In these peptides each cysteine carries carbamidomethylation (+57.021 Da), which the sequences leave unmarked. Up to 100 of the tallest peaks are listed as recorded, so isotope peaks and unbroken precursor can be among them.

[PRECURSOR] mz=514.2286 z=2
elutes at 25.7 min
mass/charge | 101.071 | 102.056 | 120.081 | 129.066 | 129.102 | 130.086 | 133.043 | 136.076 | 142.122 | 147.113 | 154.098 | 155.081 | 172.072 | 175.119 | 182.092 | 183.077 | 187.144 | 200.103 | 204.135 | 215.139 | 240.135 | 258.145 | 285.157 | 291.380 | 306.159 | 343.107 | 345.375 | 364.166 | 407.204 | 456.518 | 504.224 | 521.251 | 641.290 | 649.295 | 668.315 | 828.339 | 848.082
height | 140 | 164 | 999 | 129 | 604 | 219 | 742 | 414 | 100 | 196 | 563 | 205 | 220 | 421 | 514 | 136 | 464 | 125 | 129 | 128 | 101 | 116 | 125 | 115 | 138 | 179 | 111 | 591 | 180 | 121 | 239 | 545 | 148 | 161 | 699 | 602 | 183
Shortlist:
1. QACFNTMR [0.99]
Mods: only the fixed ones
Chemical formula: C41H66N14O13S2
Calculated monoisotopic mass: 1026.4375 Da
Precursor mass error: +5.0 ppm
Explained intensity: 52%
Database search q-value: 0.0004
Protein match: Small ribosomal subunit protein uS3 (rpsC, S5ZXC2)
Interpreted peaks: y(1) = 175.119, y(2) = 306.159, y(3) = 407.204, y(4) = 521.251, y(5) = 668.315, y(6) = 828.339, b(2) = 200.103, y(4)-NH3 = 504.224, b(2)-H2O = 182.092, b(2)-NH3 = 183.077, b(3)-NH3 = 343.107, a(1) = 101.071, F immonium = 120.081, C(cam) immonium = 133.043

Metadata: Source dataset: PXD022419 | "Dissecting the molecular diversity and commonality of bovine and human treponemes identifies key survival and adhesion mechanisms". Experimental condition: organism: Treponema pedis; material: cell pellet. Enzymatic digestion was performed using trypsin. Mass spectrometer: Q Exactive.